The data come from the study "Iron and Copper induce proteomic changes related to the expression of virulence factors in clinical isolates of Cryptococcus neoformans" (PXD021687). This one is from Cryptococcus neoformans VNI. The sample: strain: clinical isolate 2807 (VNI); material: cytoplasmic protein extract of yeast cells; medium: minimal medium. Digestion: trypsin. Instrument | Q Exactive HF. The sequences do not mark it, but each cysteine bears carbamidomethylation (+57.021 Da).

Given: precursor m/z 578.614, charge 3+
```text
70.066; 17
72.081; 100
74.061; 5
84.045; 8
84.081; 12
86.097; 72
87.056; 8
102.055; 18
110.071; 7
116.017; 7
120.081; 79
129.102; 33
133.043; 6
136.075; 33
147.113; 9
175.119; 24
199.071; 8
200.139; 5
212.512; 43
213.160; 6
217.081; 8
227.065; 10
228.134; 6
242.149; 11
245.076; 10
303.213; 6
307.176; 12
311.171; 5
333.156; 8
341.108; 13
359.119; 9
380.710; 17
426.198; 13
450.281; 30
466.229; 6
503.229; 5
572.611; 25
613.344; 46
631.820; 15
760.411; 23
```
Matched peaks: {"175.119": "y1 +R", "303.213": "y2 +K", "450.281": "y3 +F", "613.344": "y4 +Y", "307.176": "y4++", "760.411": "y5 +F", "380.710": "y5++", "631.820": "y9++", "245.076": "b2 +ED", "359.119": "b3 +N", "227.065": "b2-H2O", "341.108": "b3-H2O", "102.055": "a1", "217.081": "a2", "572.611": "parent-H2O+++", "200.139": "internal-NI-CO", "228.134": "internal-NI", "503.229": "internal-KDCV", "72.081": "imm(V)", "84.045": "imm(E-H2O)", "84.081": "imm(K-NH3)", "86.097": "imm(L/I)", "87.056": "imm(N)", "120.081": "imm(F)", "133.043": "imm(C(cam))", "136.075": "imm(Y)"}
Proposed peptide: EDNIKDCVFYFKR (very strong)
Modified residues: only the fixed ones | Elemental formula: C78H116N20O23S | Calculated mass: 1732.8243 Da | Matched intensity: 77% | Protein: Fructose-bisphosphate aldolase (CNAG_06770, J9VI18) | Taxon: Cryptococcus neoformans | Precursor neutral mass: 1732.820 Da | Order taken from the database: E1-D2, K5-V8